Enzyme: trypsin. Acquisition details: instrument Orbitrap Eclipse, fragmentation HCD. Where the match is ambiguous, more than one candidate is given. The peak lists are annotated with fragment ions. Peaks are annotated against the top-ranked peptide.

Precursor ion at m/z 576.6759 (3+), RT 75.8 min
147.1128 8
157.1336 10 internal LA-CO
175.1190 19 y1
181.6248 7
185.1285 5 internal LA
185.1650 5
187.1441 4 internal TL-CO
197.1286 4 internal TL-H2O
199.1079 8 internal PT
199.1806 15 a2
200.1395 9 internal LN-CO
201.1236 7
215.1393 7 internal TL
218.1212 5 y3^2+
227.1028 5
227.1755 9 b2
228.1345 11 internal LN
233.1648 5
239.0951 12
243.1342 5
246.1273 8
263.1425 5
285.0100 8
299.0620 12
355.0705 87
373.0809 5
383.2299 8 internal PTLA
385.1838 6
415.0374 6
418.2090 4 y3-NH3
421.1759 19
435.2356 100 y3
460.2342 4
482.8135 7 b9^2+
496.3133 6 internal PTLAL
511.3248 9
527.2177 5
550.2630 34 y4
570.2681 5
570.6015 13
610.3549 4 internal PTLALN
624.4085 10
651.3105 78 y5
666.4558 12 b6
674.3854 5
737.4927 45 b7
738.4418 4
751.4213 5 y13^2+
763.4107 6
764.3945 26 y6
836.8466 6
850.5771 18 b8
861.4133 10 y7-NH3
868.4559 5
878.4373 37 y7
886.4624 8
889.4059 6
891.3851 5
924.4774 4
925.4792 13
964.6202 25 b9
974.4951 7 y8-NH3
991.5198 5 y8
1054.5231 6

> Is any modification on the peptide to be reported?
Nope.

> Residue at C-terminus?
Arginine (R)

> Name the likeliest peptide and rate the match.
LLKPTLALNLTDPYR
Assignment confidence: 0.99